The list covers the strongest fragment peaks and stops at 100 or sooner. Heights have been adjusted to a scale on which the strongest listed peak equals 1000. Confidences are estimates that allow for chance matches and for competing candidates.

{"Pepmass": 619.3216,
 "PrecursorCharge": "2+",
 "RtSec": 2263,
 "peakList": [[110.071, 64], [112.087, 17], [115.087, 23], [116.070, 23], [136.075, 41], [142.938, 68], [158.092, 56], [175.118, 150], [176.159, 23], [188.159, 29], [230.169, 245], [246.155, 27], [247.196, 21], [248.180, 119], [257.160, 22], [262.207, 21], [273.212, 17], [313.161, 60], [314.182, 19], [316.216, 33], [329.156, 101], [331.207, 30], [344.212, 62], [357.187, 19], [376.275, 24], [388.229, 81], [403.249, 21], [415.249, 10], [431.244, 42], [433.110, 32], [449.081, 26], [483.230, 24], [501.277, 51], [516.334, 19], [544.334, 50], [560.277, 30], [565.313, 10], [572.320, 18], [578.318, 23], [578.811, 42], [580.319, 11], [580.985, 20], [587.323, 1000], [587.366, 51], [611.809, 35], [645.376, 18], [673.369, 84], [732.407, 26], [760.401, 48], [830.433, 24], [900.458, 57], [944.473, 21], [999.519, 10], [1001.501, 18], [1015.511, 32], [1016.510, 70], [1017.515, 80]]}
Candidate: (tmt)-NSLESM(ox)GVR, confident, 99%
Modifications: a TMT 6/10/11-plex tag on the N-terminus and oxidation on M6 | Molecular formula: C47[13C]4H89N14[15N]O18S | Calculated monoisotopic mass: 1236.6335 Da | Precursor error: -3.9 ppm | Matched intensity: 60% | Source protein: Proteasome adapter and scaffold protein ECM29 (Ecpas, Q6PDI5) | Residues: 1660-1668 | Organism: Mus musculus | Neutral mass: 1236.629 Da | Order not fixed by the main ion series: L3-E4, G7-V8
Explained peaks:
112.087,imm R-17
158.092,y1-17
175.118,y1
230.169,tag ion
257.160,y2-17
314.182,y3-17
316.216,a1
331.207,y3
344.212,b1
403.249,a2
431.244,b2
501.277,y5-64
516.334,a3
587.323,prec-64^2
645.376,a4
673.369,b4
732.407,a5
760.401,b5
830.433,y8-64
900.458,b7-64

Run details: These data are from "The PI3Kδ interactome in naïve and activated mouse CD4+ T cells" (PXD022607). Sampled organism(s): Mus musculus. Sample details: material: CD4+ T cell blasts; extract: streptavidin affinity purification; mixed: p110δ-AviTag vs control pull-down, unstimulated vs TCR-stimulated. The digestion used trypsin. Peptides were fragmented with HCD and the spectra were recorded on Q Exactive Plus.